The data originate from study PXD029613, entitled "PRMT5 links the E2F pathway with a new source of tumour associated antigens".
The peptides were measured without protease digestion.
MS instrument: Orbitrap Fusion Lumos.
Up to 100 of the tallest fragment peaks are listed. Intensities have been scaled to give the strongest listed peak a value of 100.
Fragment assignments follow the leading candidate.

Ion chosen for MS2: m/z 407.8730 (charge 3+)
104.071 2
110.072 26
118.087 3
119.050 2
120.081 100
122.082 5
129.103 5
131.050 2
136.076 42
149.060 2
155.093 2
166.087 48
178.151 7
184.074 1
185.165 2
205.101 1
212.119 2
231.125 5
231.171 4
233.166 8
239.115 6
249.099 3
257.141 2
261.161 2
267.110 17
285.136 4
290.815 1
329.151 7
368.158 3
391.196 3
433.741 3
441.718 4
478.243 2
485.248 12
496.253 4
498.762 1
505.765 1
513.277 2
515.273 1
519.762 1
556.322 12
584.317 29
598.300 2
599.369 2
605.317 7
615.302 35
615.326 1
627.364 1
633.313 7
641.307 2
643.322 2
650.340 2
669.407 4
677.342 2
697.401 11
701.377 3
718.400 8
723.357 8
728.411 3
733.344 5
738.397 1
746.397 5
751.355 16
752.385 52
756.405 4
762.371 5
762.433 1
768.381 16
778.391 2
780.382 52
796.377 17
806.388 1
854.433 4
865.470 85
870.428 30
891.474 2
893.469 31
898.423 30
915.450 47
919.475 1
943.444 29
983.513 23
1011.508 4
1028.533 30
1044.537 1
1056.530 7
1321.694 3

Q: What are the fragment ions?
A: imm F 120.081; a_7 865.470; b_6 780.382; a_6 752.385; y_1 166.087; imm Y 136.076; b_5-H2O 615.302; b_7 893.469; a_8 1028.533; imm H 110.072; b_2 267.110; y_2 329.151; b_8 1056.530; a_5 605.317; b_5 633.313; a_2 239.115; b_6-H2O 762.371; b_4 496.253; b_2-H2O 249.099; b_3 368.158; b_4-H2O 478.243; b_8-H2O²⁺ 519.762

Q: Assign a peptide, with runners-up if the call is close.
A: HETKHFIYF
Reliability: 0.99

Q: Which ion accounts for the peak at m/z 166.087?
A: The peak at m/z 166.087 is the ion y_1, which here means the last residue (F), charge 1+.

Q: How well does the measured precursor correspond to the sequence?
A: That is an error of -0.5 ppm, since the calculated m/z is 407.8732.

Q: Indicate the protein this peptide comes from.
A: Dynein light chain 1, cytoplasmic (DYNLL1, P63167), residues 68 to 76; number of other genes with the same peptide: 1.